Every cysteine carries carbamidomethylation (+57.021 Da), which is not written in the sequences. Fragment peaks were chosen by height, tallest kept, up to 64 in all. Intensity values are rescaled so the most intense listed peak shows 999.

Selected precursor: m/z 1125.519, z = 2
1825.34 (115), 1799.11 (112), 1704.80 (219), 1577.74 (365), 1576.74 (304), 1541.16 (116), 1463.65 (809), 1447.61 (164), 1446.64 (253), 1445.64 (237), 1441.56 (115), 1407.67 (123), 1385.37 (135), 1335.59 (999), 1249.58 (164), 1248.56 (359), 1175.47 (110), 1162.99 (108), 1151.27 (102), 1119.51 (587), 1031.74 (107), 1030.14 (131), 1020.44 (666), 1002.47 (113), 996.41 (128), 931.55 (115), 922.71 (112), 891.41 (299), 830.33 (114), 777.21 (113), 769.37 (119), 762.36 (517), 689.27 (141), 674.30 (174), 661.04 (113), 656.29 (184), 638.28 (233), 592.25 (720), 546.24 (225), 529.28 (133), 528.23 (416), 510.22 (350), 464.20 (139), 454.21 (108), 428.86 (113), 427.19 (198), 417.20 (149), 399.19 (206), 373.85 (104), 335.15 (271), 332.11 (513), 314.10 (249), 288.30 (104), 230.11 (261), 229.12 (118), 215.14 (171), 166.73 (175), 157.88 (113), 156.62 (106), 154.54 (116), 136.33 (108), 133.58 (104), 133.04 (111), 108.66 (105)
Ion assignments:
| m/z | ion |
|---|---|
| 133.04 | imm C(cam) |
| 215.14 | internal LT |
| 230.11 | internal TQ |
| 314.10 | b3-18 |
| 332.11 | b3 |
| 335.15 | y2 |
| 417.20 | internal SDLT |
| 427.19 | b4-18 |
| 464.20 | y3 |
| 528.23 | b5-18 |
| 546.24 | b5 |
| 592.25 | y4 |
| 656.29 | b6-18 |
| 674.30 | b6 |
| 762.36 | y6 |
| 769.37 | b7-18 |
| 891.41 | y7 |
| 1002.47 | b9 |
| 1020.44 | y8 |
| 1119.51 | y9 |
| 1248.56 | y10 |
| 1335.59 | y11 |
| 1445.64 | y12-18 |
| 1446.64 | y12-18 isotope |
| 1463.65 | y12 |
| 1576.74 | y13 |
| 1577.74 | y13 isotope |
| 1704.80 | y14 |
Call: ESDLTQLQSEVEEAVQECR 0.99
Chemical formula: C90H148N26O39S
Calculated mass: 2249.0118 Da
Intensity explained: 67%
Bonds covered: 13 of 18
Measured neutral mass: 2249.023 Da
Order not shown by the fragments: E1-D3, L4-T5, A14-V15, C18-R19

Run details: Sample source (organism): Homo sapiens. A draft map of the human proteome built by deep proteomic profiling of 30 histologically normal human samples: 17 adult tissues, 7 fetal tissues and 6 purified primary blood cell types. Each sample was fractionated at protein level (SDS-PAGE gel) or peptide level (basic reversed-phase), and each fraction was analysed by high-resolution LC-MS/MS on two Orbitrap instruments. Experimental condition: clinical group: histologically normal; time: adult; material: heart; extract: basic reversed-phase peptide fractionation; method: basic reversed-phase fractionation, LTQ Orbitrap Velos; fraction: 25. Fragmentation | HCD.